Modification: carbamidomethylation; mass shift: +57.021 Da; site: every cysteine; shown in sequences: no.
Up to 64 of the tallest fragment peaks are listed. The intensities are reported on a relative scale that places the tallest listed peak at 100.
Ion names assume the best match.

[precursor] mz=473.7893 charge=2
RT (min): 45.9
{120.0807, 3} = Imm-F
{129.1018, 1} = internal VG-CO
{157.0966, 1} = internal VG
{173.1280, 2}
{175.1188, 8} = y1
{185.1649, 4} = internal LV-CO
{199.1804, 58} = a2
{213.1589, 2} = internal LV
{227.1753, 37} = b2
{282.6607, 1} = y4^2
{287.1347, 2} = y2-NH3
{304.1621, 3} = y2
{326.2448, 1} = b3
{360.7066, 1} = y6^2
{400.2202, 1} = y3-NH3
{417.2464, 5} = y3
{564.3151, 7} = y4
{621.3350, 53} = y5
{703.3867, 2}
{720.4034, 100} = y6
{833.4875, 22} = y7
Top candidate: ILVGFIER
Chance of being right: 99%
Precursor error: -0.7 ppm; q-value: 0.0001; Residues whose order the peaks leave open: none

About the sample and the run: Material from Scophthalmus maximus was analysed. The sample: material: liver lipid droplets; time: 48 hours post-injection; treatment: PBS injection (control). Proteins were cut into peptides with trypsin. Acquired on Q Exactive HF with HCD.